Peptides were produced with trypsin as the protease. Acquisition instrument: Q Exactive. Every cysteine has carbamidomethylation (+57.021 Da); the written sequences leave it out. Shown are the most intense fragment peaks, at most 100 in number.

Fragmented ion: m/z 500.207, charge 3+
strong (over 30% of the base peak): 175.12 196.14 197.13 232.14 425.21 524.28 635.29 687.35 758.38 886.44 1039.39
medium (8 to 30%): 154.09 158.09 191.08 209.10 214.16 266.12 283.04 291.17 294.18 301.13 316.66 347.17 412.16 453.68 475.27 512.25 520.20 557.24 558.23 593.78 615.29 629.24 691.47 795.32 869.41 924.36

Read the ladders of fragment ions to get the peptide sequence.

The neutral mass of the precursor (m/z 500.207, 3+) is 1497.599 Da.

y ions, from the C-terminus, starting at water plus a proton (19.018):
y1 175.12: +156.10 = R
y2 232.14: +57.02 = G
y3 347.17: +115.03 = D
y4 475.27: +128.10 = K
y5 635.29: +160.02 = C(+57.02)
y6 795.32: +160.03 = C(+57.02)
y7 924.36: +129.04 = E
y8 1039.39: +115.03 = D
Whole peptide (MH+) minus the last y ion: 459.22 = unidentified residues

Together the steps give <459.22>DECCKDGR, with each open stretch written as its mass.

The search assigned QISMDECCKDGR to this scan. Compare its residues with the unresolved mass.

QISM weighs 459.215, for the gap of 459.22.
Its calculated mass is 1497.601 Da, and the precursor gives 1497.599.

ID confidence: 99%
What each peak is:
158.09 y1-NH3
175.12 y1
214.16 a2
232.14 y2
347.17 y3
453.68 y7-H2O++
475.27 y4
520.20 y8++
557.24 b5-H2O
635.29 y5
795.32 y6
924.36 y7
1039.39 y8
Probably co-isolated: GKEYHQAYVSYR, charge 3, m/z 500.91; its peaks: y3 425.21, y4 524.28, b5 615.29, y5 687.35, y6 758.38, y7 886.44